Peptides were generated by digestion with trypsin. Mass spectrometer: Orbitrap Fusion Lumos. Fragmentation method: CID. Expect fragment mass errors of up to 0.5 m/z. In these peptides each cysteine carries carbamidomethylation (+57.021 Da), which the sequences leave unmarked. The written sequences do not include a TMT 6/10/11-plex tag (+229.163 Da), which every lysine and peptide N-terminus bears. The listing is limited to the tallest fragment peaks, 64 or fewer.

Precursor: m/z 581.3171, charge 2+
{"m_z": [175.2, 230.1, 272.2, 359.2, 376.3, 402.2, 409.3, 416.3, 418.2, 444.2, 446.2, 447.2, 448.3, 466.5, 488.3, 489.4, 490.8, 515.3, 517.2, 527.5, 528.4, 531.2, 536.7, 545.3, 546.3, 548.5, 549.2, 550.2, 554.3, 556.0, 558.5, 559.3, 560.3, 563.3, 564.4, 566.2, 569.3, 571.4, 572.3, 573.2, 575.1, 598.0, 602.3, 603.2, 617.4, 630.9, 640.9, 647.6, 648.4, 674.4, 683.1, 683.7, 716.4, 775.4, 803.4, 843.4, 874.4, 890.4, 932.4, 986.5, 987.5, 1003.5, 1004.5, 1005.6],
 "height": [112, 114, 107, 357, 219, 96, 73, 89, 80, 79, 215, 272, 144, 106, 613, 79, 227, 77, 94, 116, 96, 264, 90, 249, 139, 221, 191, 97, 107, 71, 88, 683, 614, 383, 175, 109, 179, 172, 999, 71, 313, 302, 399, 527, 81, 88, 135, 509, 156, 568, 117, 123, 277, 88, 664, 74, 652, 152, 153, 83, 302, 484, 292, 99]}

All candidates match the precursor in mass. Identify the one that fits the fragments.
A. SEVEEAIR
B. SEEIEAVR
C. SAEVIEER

It is A, SEVEEAIR. b and y ions that find a matching peak: 11 for A, 5 for B and 4 for C.

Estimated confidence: very strong
Peak labels:
mz,ion
572.3,precursor-H2O(2+)
803.4,b5
874.4,b6
488.3,y4
674.4,b4
359.2,y3
987.5,b7
716.4,y6
545.3,b3
446.2,b2
175.2,y1
775.4,a5
617.4,y5
418.2,a2
489.4,y4+i